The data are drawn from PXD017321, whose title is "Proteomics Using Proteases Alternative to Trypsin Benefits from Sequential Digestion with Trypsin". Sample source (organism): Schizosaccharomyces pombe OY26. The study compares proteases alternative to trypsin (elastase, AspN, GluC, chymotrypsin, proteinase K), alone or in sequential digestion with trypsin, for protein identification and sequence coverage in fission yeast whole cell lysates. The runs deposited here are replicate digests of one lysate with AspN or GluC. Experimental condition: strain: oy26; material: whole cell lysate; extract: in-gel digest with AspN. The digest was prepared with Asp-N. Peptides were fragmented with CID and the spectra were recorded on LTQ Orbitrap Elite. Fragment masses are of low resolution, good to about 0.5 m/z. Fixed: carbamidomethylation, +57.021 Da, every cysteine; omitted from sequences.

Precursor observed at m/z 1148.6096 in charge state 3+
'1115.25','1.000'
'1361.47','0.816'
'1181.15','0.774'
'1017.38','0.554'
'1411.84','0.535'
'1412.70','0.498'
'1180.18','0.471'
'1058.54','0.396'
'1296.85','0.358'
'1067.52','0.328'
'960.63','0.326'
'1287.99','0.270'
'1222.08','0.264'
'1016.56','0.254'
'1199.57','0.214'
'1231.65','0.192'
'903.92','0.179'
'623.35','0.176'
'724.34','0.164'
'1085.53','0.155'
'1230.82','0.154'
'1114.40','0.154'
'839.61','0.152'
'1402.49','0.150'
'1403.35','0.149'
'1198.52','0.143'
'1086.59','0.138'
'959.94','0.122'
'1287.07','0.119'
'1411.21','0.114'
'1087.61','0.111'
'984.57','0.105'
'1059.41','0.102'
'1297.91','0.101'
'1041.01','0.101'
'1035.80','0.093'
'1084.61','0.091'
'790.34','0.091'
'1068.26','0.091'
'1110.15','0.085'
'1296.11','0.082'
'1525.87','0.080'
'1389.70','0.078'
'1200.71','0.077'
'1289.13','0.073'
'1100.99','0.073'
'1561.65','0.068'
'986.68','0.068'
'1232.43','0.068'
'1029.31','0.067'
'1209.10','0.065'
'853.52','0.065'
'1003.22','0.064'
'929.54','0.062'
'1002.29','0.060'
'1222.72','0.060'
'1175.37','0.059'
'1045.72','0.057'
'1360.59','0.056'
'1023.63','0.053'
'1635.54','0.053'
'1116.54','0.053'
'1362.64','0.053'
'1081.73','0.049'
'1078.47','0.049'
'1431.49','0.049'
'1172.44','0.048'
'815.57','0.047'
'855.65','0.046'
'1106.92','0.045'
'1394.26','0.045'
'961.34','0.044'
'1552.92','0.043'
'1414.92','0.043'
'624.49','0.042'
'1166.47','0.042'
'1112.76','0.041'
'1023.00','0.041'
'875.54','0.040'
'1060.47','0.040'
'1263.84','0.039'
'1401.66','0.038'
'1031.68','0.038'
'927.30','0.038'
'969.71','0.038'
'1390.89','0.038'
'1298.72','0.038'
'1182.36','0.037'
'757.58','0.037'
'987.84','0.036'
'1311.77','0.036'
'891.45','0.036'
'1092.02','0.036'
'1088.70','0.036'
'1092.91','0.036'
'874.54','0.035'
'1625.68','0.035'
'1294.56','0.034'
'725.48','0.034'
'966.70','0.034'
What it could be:
1. DSSTIVRDIVQNHLVQILTLLTMETPTTFSA (99%)
Modifications: none
Monoisotopic mass: 3442.8018 Da
Share of listed intensity explained: 24%
Bonds covered: 15 of 30
Stretches of unproven order: D1-D8, I9-N12, H13-L14, P26-T28, F29-A31
Peaks accounted for: 1058.54 is y19(2+), 1067.52 is b19(2+), 1016.56 is b18(2+), 903.92 is b16(2+), 623.35 is y6, 724.34 is y7, 1085.53 is y10, 1230.82 is b22(2+), 839.61 is b15(2+), 1402.49 is b25-H2O(2+), 1198.52 is y11, 959.94 is b17(2+), 1411.21 is b25(2+), 984.57 is y9, 1041.01 is b28(3+), 790.34 is b14(2+), 1296.11 is b23(2+), 1525.87 is y14, 853.52 is y8, 624.49 is y6 M+1, 874.54 is b8, 725.48 is y7 M+1